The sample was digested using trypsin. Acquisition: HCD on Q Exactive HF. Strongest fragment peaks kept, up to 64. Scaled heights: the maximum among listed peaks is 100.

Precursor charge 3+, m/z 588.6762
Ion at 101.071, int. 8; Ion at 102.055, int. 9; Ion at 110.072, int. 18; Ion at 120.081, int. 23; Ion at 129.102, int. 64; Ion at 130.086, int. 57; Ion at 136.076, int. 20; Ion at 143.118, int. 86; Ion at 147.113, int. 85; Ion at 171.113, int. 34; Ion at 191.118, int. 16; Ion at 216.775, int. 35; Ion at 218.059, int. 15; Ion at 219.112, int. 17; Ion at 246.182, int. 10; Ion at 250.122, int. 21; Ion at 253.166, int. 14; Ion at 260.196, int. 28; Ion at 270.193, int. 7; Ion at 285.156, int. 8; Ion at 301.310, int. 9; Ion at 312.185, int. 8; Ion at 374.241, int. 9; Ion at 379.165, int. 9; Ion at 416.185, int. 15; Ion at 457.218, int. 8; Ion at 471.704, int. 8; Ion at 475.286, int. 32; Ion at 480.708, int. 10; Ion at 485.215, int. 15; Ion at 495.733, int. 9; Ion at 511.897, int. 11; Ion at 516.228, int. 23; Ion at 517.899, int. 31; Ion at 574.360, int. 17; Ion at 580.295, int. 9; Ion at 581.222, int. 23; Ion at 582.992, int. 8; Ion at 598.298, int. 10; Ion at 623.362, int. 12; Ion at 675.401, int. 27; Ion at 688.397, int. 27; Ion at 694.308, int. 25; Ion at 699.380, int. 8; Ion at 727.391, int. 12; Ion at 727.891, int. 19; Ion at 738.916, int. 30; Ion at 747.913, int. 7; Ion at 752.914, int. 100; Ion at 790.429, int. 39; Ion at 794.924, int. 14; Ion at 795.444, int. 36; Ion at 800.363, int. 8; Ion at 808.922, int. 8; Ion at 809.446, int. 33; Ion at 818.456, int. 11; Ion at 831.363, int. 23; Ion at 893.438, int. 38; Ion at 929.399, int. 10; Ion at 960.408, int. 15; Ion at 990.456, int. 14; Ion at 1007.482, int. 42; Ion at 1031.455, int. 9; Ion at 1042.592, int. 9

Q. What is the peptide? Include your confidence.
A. LRPQQVPGRTIEELK
ID confidence: almost certain, 99%
Could also be: none

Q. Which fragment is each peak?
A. 101.071 -> imm. Q, 102.055 -> imm. E, 129.102 -> y1-18, 130.086 -> y1-17, 147.113 -> y1, 253.166 -> b2-17, 260.196 -> y2, 270.193 -> b2, 312.185 -> b5^2, 623.362 -> b5, 688.397 -> b12^2, 738.916 -> y13-18^2, 747.913 -> y13^2, 752.914 -> b13^2, 1042.592 -> y9
Probable co-eluting peptide: GLNCDTVTQVK, charge 2, m/z 589.30; its peaks: 171.113 -> b2, 246.182 -> y2, 285.156 -> b3, 374.241 -> y3, 475.286 -> y4, 675.401 -> y6, 790.429 -> y7, 893.438 -> y8, 1007.482 -> y9